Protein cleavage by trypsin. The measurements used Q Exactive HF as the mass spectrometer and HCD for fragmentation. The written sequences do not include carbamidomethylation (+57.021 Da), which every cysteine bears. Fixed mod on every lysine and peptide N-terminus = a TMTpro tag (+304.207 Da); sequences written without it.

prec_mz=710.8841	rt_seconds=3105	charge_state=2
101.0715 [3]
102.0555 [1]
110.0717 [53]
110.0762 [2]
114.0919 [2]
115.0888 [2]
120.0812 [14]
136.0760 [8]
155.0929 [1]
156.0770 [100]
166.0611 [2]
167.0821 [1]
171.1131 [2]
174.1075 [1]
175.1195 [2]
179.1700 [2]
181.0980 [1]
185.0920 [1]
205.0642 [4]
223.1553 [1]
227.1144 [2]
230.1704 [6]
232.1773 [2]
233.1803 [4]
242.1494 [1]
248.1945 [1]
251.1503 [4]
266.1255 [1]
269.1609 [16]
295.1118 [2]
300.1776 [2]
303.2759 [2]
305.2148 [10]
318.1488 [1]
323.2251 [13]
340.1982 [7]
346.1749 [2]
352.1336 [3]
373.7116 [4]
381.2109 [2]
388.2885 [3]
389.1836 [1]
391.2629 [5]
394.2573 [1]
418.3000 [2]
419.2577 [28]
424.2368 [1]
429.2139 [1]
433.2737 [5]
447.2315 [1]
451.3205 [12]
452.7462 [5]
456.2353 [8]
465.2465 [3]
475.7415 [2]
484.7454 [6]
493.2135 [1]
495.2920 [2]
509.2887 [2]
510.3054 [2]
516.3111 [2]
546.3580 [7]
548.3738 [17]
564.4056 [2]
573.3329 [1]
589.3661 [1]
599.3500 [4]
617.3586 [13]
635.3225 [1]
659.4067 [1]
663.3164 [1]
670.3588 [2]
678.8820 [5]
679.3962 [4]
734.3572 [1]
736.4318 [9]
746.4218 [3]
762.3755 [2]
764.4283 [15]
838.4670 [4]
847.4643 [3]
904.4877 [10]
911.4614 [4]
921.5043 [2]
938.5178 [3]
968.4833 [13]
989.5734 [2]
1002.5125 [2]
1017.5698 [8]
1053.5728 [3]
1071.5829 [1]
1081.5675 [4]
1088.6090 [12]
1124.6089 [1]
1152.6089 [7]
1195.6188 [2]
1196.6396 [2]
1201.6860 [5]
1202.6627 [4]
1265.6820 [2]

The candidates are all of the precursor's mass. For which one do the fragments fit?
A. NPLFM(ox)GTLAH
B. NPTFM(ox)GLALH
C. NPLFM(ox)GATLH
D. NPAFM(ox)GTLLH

B, i.e. NPTFM(ox)GLALH.

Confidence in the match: 0.99
Assignments: [(110.07, "H immonium"), (120.08, "F immonium"), (156.08, "y(1)"), (171.11, "int GL"), (205.06, "int M(ox)G"), (242.15, "int GLA"), (251.15, "y(2)-H2O"), (269.16, "y(2)"), (295.11, "int FM(ox)"), (305.21, "whole tag"), (318.15, "int M(ox)GL"), (340.20, "y(3)"), (346.17, "int PTF"), (352.13, "int FM(ox)G"), (389.18, "int M(ox)GLA"), (391.26, "a(1)"), (419.26, "b(1)"), (493.21, "int PTFM(ox)"), (510.31, "y(5)"), (516.31, "b(2)"), (589.37, "a(3)"), (599.35, "b(3)-H2O"), (617.36, "b(3)"), (663.32, "int PTFM(ox)GL"), (678.88, "precursor-CH4SO++"), (736.43, "a(4)"), (746.42, "b(4)-H2O"), (764.43, "b(4)"), (847.46, "b(5)-CH4SO"), (904.49, "b(6)-CH4SO"), (911.46, "b(5)"), (968.48, "b(6)"), (1002.51, "y(9)"), (1017.57, "b(7)-CH4SO"), (1053.57, "a(7)"), (1081.57, "b(7)"), (1088.61, "b(8)-CH4SO"), (1124.61, "a(8)"), (1152.61, "b(8)"), (1201.69, "b(9)-CH4SO"), (1265.68, "b(9)")]